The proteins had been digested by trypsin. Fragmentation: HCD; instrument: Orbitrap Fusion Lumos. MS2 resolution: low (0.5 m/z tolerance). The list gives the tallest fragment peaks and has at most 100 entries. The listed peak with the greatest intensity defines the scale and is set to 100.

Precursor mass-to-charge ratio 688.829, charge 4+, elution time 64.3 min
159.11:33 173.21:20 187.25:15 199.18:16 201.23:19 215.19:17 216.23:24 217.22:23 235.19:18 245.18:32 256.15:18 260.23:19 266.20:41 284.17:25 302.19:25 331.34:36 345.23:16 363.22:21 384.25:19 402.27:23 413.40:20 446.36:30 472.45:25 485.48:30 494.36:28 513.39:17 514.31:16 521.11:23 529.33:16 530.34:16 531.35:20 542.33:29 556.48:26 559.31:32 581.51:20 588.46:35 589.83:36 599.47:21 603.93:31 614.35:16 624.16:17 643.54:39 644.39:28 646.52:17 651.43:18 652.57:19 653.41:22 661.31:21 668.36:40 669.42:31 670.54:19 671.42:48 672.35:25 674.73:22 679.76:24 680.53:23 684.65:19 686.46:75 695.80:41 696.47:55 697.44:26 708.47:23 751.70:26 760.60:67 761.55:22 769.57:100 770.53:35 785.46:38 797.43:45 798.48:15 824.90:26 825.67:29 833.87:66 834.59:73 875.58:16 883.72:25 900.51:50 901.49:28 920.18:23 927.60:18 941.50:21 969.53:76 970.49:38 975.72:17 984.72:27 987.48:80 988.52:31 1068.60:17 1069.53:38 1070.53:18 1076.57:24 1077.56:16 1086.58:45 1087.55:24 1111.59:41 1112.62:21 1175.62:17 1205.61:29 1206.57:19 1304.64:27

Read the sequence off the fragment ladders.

In neutral form, the 4+ precursor at m/z 688.829 has a mass of 2751.287 Da.

In the y series, reading runs from the C-terminus and begins at water plus a proton (19.018):
y2 260.23: +241.21 = a gap that could be K/Q + L/I
y3 331.34: +71.11 = A
y4 446.36: +115.02 = D
y5 559.31: +112.95 = L/I
y6 696.47: +137.16 = H
y7 797.43: +100.96 = T
y(n) 1205.61: +408.18 = an open gap
y(n) 1304.64: +99.03 = V
MH+ exceeds the last y ion by 1447.65, corresponding to an open gap

b series, N-terminal end first, starting from the mass of a proton (1.007):
b(n) 413.40: +412.39 = an open gap
b(n) 542.33: +128.93 = E
b(n) 599.47: +57.14 = G
b(n) 686.46: +86.99 = S
b(n) 785.46: +99.00 = V
b(n) 900.51: +115.05 = D
b(n) 987.48: +86.97 = S
b(n) 1086.58: +99.10 = V

Between the cleavages of b 1086.58 and y 1304.64, by the precursor mass: 362.08 = an open gap

From these steps alone: {412.39}EGSVDSV{362.08}V{408.18}THLDA{241.21}. Leu and Ile weigh the same, so both are written L.

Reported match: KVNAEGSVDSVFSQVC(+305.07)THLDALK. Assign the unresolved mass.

Gap 412.39 -> KVNA (412.243)
Gap 362.08 -> FSQ (362.159)
Gap 408.18 -> C(+305.07) (408.077)
Gap 241.21 -> LK (241.179)
Peptide mass: 2751.284 Da (calculated).

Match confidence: probable
Interpreted peaks:
m/z 987.48: b10
m/z 969.53: b10-H2O or b16-H2O++
m/z 686.46: b7
m/z 760.60: y11++
m/z 833.87: y12++
m/z 696.47: y6
m/z 900.51: b9
m/z 1086.58: b11
m/z 797.43: y7
m/z 668.36: b7-H2O
m/z 785.46: b8
m/z 331.34: y3
m/z 559.31: y5
m/z 988.52: b10 M+1
m/z 446.36: y4
m/z 542.33: b5
m/z 1205.61: y8
m/z 901.49: b9 M+1
m/z 494.36: b10++
m/z 984.72: y15++
m/z 1304.64: y9
m/z 697.44: y6 M+1
m/z 883.72: y13++
m/z 1087.55: b11 M+1
m/z 599.47: b6
m/z 413.40: b4
m/z 1206.57: y8 M+1
m/z 684.65: p-H2O++++
m/z 260.23: y2
m/z 1068.60: b11-H2O or y17-H2O++
m/z 798.48: y7 M+1